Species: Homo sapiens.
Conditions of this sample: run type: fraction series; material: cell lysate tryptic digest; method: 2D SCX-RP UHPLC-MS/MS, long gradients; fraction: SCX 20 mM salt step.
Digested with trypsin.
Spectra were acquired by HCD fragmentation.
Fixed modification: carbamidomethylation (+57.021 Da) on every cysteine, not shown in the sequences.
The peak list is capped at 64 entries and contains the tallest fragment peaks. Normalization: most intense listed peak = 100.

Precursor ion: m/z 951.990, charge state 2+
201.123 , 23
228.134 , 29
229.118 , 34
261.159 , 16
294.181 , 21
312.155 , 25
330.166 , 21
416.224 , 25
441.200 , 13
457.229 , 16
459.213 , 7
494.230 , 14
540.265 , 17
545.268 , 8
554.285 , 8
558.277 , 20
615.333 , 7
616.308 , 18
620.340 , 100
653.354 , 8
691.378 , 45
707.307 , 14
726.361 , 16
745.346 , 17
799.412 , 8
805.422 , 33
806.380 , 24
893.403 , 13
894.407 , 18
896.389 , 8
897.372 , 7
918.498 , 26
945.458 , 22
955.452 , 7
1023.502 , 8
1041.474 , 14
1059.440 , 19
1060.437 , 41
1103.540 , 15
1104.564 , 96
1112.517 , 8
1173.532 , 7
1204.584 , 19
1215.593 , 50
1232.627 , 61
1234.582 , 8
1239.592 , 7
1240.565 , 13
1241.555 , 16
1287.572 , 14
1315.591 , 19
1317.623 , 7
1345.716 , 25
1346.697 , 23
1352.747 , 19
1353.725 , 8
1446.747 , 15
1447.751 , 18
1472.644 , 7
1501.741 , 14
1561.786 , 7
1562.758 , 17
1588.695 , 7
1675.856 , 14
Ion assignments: y2+ = 294.18, y5+ = 620.34, y6+ = 691.38, y7+ = 805.42, y8+ = 918.50, y10+ = 1104.56, y11+ = 1232.63, y12+ = 1345.72, y13+ = 1446.75, y14+ = 1561.79, b2+ = 229.12, b4+ = 457.23, b5+ = 558.28, b7+ = 799.41, y11-NH3+ = 1215.59, b5-H2O+ = 540.27, b6-H2O+ = 653.35, a2+ = 201.12, int LN = 228.13, int LDT-H2O = 312.16, int LDT = 330.17, y13+ isotope = 1447.75
Peptide matches:
- VQ(+0.98)LDTIQGELNAPTQFK (prob. 99%)
Modified residues: deamidation on Q2; Backbone bonds with an ion: 11 of 16; From protein: Nucleoporin p54 (NUP54, Q7Z3B4); Organism: Homo sapiens